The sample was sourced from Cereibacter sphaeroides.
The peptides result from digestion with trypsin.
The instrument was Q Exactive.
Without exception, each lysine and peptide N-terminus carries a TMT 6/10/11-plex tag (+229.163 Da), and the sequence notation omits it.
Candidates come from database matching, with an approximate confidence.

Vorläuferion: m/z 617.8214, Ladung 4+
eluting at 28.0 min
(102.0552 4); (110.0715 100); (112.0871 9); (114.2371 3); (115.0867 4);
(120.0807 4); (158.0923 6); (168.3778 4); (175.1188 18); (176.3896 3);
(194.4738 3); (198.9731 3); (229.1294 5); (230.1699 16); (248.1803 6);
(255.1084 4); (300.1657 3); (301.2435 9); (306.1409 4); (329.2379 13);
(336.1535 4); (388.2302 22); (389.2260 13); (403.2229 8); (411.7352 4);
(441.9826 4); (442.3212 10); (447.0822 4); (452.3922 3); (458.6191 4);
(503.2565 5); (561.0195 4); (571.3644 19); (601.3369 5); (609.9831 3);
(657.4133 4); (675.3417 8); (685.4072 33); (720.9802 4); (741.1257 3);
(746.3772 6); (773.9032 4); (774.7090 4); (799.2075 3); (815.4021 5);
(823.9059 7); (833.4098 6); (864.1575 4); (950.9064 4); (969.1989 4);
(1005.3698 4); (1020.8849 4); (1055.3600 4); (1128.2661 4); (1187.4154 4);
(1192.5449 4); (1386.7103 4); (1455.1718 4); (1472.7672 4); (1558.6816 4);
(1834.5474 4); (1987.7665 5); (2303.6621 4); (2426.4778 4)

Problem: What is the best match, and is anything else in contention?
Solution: VIENHGASDDRLVSAATDAAAR - 99%

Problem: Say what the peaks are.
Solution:
- 175.1188: y1 +R
- 388.2302: y4 +AAA
- 503.2565: y5 +D
- 675.3417: y7 +AT
- 746.3772: y8 +A
- 833.4098: y9 +S
- 601.3369: y12++ +RLV
- 823.9059: y17++
- 329.2379: b1 +V
- 442.3212: b2 +I
- 571.3644: b3 +E
- 685.4072: b4 +N
- 411.7352: b5++ +H
- 158.0923: y1-NH3
- 229.1294: y2-NH3
- 300.1657: y3-NH3
- 815.4021: y9-H2O
- 403.2229: b5-NH3++
- 301.2435: a1
- 657.4133: a4
- 102.0552: immonium E
- 110.0715: immonium H
- 112.0871: immonium R-NH3
- 230.1699: intact tag